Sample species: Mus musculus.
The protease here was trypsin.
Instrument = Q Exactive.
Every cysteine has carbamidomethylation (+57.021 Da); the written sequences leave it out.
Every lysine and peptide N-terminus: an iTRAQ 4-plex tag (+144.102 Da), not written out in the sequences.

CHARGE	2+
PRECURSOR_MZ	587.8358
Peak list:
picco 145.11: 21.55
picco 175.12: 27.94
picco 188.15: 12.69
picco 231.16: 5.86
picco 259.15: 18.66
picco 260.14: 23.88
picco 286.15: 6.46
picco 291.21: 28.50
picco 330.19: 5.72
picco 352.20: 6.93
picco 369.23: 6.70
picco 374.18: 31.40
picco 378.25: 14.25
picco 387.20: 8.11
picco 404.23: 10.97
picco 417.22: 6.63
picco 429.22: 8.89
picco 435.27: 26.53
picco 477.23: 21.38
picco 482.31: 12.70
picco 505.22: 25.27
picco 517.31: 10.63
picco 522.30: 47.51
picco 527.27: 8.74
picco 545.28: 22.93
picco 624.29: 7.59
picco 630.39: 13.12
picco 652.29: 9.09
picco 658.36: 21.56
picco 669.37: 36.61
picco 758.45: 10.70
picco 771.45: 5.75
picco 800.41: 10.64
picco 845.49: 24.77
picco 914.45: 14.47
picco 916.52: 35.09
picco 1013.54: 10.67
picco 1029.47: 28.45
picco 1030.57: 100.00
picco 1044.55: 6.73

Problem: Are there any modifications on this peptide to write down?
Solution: No modification to report.

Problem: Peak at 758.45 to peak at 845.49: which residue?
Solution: The residue mass of serine (S) is 87.03, which matches the gap of 87.04.

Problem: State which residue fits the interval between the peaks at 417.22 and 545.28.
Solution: For a gap of 128.06, the match is glutamine (Q), with residue mass 128.06.

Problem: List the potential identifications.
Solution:
#1 NASQLITQR (confidence 99%)

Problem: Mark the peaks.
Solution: 145.11 tag ion, 175.12 y(1), 231.16 a(1), 259.15 b(1), 286.15 y(2)-NH3, 330.19 b(2), 387.20 y(3)-NH3, 404.23 y(3), 417.22 b(3), 517.31 y(4), 527.27 b(4)-H2O, 545.28 b(4), 630.39 y(5), 658.36 b(5), 758.45 y(6), 771.45 b(6), 845.49 y(7), 916.52 y(8)

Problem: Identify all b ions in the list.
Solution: b1, b2, b3, b4, b5 and b6.

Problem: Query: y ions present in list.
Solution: y1, y3, y4, y5, y6, y7 and y8.